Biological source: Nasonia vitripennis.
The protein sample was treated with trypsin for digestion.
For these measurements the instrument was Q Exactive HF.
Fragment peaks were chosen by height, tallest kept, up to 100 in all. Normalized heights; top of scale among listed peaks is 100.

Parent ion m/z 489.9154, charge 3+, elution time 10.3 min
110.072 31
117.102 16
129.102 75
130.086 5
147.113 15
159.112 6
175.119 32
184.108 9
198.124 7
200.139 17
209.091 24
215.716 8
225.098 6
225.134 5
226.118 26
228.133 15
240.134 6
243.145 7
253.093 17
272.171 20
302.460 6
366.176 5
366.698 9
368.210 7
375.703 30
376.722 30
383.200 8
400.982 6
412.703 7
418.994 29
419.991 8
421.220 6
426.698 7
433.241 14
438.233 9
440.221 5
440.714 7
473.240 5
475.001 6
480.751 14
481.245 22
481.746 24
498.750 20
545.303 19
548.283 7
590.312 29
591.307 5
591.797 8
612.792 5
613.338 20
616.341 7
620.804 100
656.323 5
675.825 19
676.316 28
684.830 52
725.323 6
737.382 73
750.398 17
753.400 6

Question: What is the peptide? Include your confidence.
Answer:
* VQSERDHALQER: firm, 99%

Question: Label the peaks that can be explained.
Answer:
- 620.804: y10^2
- 684.830: y11^2
- 175.119: y1
- 110.072: imm H
- 676.316: y11-NH3^2
- 545.303: y4
- 675.825: y11-H2O^2
- 200.139: a2
- 228.133: b2
- 616.341: y5
- 426.698: b7^2
- 753.400: y6

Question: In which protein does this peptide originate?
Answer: Protein bicaudal D (A0A7M7TA75), residues 123 to 134 (not unique: other genes encoding it, 1).

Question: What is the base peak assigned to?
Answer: The ion observed at m/z 620.804 is y10^2. It represents the last 10 residues (SERDHALQER), charge 2+.